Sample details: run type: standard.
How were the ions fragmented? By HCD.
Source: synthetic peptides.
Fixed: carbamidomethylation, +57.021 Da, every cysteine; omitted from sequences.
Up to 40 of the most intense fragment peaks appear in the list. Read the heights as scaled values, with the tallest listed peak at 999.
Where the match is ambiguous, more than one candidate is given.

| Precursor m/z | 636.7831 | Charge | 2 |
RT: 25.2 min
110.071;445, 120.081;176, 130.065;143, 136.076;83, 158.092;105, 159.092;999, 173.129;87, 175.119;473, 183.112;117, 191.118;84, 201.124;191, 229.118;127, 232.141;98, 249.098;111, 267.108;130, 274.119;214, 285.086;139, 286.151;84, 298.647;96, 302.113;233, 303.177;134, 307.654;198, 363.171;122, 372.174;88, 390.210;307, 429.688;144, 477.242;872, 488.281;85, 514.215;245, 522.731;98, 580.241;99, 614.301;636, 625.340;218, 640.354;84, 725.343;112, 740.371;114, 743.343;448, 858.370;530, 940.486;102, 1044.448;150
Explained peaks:
y(1) +R: 175.119
y(2) +G: 232.141
y(3) +A: 303.177
y(4) +S: 390.210
y(5) +S: 477.242
y(6) +H: 614.301
y(6)++: 307.654
y(7) +E: 743.343
y(7)++: 372.174
y(8) +D: 858.370
y(8)++: 429.688
y(9) +W: 1044.448
y(9)++: 522.731
y(10)++ +D: 580.241
b(2) +LD: 229.118
y(1)-NH3: 158.092
y(3)-NH3: 286.151
y(6)-H2O++: 298.647
y(7)-H2O++: 363.171
y(9)-NH3++: 514.215
a(2): 201.124
int(EH-H2O): 249.098
int(EH): 267.108
int(DW-CO): 274.119
int(DW): 302.113
immonium H: 110.071
immonium W: 159.092
Rank 1: LDWDEHSSAGR
Conf.: 99%
Close rivals: -
Elemental formula: C53H77N17O20; Mass error: -1.1 ppm; Backbone bonds with an ion: 10 of 10; Neutral mass: 1271.552 Da